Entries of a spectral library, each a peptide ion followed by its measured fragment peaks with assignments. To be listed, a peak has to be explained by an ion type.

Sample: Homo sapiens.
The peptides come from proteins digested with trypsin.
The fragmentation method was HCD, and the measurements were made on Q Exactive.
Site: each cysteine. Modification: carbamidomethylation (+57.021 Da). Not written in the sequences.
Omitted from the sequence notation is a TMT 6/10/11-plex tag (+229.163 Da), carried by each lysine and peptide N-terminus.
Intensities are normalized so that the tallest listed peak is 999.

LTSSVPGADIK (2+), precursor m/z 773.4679
230.170[999] = tag ion
829.500[384] = y6
489.361[279] = y2
376.276[261] = y1
618.367[231] = b4
717.436[163] = b5
343.255[141] = b1
315.260[97] = a1
1057.565[87] = b9
689.438[81] = a5
699.424[75] = b5-H2O
600.356[74] = b4-H2O
531.336[74] = b3
444.305[64] = b2
590.370[54] = a4
1203.670[53] = y10
341.147[52] = internal PGAD
732.443[43] = y5
226.120[38] = internal PGA
Match confidence: 0.99

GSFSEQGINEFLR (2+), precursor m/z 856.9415
230.171[999] = tag ion
175.119[371] = y1
120.081[272] = imm F
922.449[208] = b7
737.367[110] = b5
865.422[100] = b6
976.525[96] = y8
435.273[94] = y3
847.933[91] = prec-H2O++
1035.535[90] = b8
158.092[87] = y1-NH3
1278.619[76] = b10
374.222[75] = b2
1426.693[74] = y12
608.325[71] = b4
1192.604[70] = y10
521.293[65] = b3
287.192[64] = b1
102.055[61] = imm E
709.373[60] = a5
493.299[53] = a3
837.427[52] = a6
1339.667[51] = y11
112.087[50] = imm R-NH3
Match confidence: 0.99

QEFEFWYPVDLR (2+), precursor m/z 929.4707
288.203[999] = y2
230.171[373] = tag ion
763.383[303] = b4
910.451[296] = b5
175.119[264] = y1
487.272[180] = b2
1096.537[178] = b6
358.229[153] = b1
1259.596[103] = b7
159.092[99] = imm W
634.341[98] = b3
312.156[94] = internal PVD
330.234[91] = a1
1068.539[87] = a6
599.353[87] = y5
136.076[83] = imm Y
1095.564[77] = y8
882.457[76] = a5
271.177[75] = y2-NH3
120.081[74] = imm F
762.413[68] = y6
735.389[62] = a4
158.093[60] = y1-NH3
459.278[59] = a2
1371.678[53] = y10
948.495[44] = y7
169.134[44] = internal PV-CO
1500.719[44] = y11
582.327[42] = y5-NH3
606.344[41] = a3
1570.739[36] = b10
1231.597[34] = a7
1224.609[29] = y9
112.087[28] = imm R-NH3
197.129[28] = internal PV
403.231[27] = y3
386.205[25] = y3-NH3
425.240[22] = internal PVDL
745.387[21] = y6-NH3
277.118[20] = internal EF
Match confidence: 0.99